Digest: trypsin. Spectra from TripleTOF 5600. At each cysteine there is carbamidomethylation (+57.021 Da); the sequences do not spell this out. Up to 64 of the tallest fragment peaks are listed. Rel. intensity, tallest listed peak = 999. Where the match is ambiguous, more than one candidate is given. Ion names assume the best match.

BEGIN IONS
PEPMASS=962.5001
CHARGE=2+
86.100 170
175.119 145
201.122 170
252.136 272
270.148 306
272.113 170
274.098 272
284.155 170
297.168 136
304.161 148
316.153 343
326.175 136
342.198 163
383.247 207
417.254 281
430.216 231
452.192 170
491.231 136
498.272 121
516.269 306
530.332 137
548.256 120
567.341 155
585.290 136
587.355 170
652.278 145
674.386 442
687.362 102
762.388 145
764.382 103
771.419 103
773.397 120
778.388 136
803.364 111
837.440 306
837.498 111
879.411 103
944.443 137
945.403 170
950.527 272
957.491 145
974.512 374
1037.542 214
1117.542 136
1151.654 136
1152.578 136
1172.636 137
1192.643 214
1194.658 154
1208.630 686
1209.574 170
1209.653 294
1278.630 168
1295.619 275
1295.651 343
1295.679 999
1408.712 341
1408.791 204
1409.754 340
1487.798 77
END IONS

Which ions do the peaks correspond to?
y1 +R at 175.119; y2 +E at 304.161; y4 +LL at 530.332; y5 +G at 587.355; y6 +S at 674.386; y7 +Y at 837.440; y8 +L at 950.527; y9 +S at 1037.542; y11 +GN at 1208.630; y12 +S at 1295.651; y14++ +DL at 762.388; b2 +VT at 201.122; b5 +SLD at 516.269; b8 +LSG at 773.397; y12-NH3 at 1278.630; b3-H2O at 270.148; SLD internal at 316.153

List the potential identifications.
VTSLDLSGNSLYSGLLER (0.99)